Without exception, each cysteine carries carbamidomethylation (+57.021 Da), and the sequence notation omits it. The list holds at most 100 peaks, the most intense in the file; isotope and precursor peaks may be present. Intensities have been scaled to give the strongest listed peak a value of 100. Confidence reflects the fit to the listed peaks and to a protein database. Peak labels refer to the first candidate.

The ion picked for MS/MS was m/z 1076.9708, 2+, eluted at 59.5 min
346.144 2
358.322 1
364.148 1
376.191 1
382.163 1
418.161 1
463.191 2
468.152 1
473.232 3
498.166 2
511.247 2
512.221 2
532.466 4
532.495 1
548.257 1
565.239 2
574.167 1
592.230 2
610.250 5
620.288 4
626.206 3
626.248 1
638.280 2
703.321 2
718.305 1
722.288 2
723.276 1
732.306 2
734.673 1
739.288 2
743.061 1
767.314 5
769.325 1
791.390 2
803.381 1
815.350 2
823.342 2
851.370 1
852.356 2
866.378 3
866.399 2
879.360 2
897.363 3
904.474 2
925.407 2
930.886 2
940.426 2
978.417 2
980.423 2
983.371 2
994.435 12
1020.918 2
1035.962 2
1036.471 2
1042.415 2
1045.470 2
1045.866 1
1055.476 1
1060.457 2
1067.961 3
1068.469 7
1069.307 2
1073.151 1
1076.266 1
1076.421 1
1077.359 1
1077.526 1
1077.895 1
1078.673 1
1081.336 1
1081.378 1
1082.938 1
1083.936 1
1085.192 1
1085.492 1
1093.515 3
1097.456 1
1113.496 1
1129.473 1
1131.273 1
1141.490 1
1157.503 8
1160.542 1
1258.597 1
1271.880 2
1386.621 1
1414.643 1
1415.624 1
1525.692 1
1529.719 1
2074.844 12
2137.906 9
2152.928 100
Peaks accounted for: 620.288: y5, 767.314: y6 +M(ox), 866.399: y7 +V, 994.435: y8 +Q, 1157.503: y9 +Y, 1414.643: y12 +GTV, 463.191: b4, 610.250: b5 +F, 739.288: b6 +E, 897.363: b8 +GT, 1386.621: b12, 473.232: y4-H2O, 703.321: y6-CH4SO, 1093.515: y9-CH4SO, 1525.692: y13-H2O, 592.230: b5-H2O, 879.360: b8-H2O, 978.417: b9-H2O, 1141.490: b10-H2O, 1067.961: parent-H2O++, 1068.469: parent-NH3++, 2152.928: parent, 364.148: internal SFE
Top candidate: IM(ox)DSFEGTVYQVM(ox)EESQK - 0.99
Modifications: oxidation on M2 and oxidation on M13
Chemical formula: C91H141N21O35S2
Precursor error: -3.2 ppm
Intensity explained: 60%
Bonds covered: 9 of 17
From protein: TACC3 protein (TACC3, A6QL93)
Location: 647-664
Measured neutral mass: 2151.927 Da
Stretches of unproven order: I1-S4, G7-T8, E14-K18

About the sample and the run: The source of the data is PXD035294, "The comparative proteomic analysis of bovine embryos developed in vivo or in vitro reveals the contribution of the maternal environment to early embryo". The sample was sourced from Bos taurus. Protein digestion was performed with trypsin. Source instrument: timsTOF.